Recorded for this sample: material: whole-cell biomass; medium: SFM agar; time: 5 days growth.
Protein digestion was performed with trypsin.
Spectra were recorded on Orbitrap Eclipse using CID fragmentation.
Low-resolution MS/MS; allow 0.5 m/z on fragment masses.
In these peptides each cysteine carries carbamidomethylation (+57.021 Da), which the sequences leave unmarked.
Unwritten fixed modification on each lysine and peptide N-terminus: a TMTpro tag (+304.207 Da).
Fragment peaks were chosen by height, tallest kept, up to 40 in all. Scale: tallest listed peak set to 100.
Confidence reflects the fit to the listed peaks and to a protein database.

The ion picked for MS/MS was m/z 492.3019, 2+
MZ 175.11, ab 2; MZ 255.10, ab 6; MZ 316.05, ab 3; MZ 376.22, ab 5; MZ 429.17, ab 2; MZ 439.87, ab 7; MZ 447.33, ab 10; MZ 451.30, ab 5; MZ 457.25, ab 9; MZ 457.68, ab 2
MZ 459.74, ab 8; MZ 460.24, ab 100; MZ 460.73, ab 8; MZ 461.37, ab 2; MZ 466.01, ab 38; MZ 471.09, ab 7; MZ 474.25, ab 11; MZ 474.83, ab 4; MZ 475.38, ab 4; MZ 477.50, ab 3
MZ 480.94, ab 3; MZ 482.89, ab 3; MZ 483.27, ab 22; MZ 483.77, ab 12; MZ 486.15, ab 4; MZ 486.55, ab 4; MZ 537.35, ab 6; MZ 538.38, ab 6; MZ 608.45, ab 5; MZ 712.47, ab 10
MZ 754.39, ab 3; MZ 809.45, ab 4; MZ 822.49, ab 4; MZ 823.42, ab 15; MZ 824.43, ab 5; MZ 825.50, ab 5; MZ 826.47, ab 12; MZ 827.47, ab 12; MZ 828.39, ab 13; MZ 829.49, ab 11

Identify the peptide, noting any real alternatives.
AAPPAPR
Probability: 99%

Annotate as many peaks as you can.
ion	m/z
precursor-H2O 2+	483.27
b(5)	712.47
b(2)	447.33
y(5)	537.35
y(2)-NH3	255.10
y(6)	608.45
b(1)	376.22
b(6)	809.45
y(1)	175.11